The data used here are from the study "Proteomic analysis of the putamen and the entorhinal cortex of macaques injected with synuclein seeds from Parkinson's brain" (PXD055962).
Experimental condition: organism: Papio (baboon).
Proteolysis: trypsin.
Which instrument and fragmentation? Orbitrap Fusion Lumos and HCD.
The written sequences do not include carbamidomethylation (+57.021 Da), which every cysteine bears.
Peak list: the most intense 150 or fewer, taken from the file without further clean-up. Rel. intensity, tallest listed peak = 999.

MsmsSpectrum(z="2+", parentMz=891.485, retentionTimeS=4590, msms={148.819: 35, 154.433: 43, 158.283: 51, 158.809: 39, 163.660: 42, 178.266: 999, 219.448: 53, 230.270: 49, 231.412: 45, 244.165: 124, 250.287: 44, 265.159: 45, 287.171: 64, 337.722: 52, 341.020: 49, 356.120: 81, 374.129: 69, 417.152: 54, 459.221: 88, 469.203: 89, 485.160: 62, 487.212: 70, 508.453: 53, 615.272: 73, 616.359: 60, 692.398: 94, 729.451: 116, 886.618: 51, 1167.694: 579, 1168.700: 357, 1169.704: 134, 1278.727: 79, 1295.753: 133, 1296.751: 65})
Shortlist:
1) GN(+0.98)SGGIQPDLLISLTAPK (confidence 0.85)
2) something unlisted (confidence 0.15)
Modified residues: deamidation on N2 | Molecular formula: C78H132N20O27 | Explained intensity: 52% | Cleavages seen: 6 of 17 | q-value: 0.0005 | Order taken from the database: G1-G5, P8-L11, S13-A16, P17-K18
Fragment ions:
ion	m/z
y2	244.165
b5-H2O	356.120
b5	374.129
a6	459.221
b6-H2O	469.203
b6	487.212
b7	615.272
y6	616.359
y7	729.451
y11	1167.694
y11 iso1	1168.700
y11 iso2	1169.704
y12-NH3	1278.727
y12	1295.753
y12 iso1	1296.751